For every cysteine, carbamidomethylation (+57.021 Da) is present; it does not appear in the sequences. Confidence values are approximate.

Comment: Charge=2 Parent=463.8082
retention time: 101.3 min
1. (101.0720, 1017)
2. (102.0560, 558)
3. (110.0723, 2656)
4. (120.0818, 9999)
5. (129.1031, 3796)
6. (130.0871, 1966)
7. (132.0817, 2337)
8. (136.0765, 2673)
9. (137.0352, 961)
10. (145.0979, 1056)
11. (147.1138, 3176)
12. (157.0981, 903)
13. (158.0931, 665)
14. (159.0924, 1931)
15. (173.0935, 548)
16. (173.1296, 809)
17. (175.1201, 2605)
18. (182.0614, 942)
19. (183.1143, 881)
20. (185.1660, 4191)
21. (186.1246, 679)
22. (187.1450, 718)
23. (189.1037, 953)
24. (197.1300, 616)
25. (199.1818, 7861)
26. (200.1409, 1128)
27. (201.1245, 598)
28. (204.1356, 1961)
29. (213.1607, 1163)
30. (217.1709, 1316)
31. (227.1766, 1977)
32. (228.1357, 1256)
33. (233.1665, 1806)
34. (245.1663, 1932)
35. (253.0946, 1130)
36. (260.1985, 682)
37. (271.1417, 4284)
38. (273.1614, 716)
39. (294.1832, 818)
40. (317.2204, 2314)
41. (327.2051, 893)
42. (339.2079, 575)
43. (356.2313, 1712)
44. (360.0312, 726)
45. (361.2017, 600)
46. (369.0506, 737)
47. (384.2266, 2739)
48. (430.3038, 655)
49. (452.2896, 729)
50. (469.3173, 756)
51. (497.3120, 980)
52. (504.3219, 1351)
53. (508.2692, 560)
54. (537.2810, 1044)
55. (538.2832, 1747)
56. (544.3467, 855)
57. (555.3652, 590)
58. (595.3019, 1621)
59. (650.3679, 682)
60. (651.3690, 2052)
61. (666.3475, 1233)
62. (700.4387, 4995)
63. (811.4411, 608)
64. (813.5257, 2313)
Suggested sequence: ILGVNILGK
Estimated probability: 99%
Molecular formula: C43H79N11O11
Monoisotopic mass: 925.5961 Da
Error: +6.2 ppm
Cleavages seen: 7 of 8
Protein match: AP-1 complex subunit gamma (APL4, A0A1D8PSB0)
Residues: 309-317
Species: Candida albicans
Precursor neutral mass: 925.602 Da
Peak annotations:
| m/z | ion |
|---|---|
| 129.1031 | y1-H2O |
| 130.0871 | y1-NH3 |
| 147.1138 | y1 |
| 186.1246 | y2-H2O |
| 199.1818 | a2 |
| 204.1356 | y2 |
| 227.1766 | b2 |
| 271.1417 | internal GVN |
| 317.2204 | y3 |
| 327.2051 | internal VNI |
| 384.2266 | internal LGVN |
| 430.3038 | y4 |
| 469.3173 | a5 |
| 497.3120 | b5 |
| 544.3467 | y5 |
| 700.4387 | y7 |
| 813.5257 | y8 |

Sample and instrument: Taxonomy: Candida albicans. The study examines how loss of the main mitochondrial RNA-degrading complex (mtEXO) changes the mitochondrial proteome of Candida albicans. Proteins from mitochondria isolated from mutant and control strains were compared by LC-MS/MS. Sample details: material: isolated mitochondria; extract: FASP trypsin digest. The protease here was trypsin. The spectra come from LTQ Orbitrap Elite, and fragmentation was by HCD.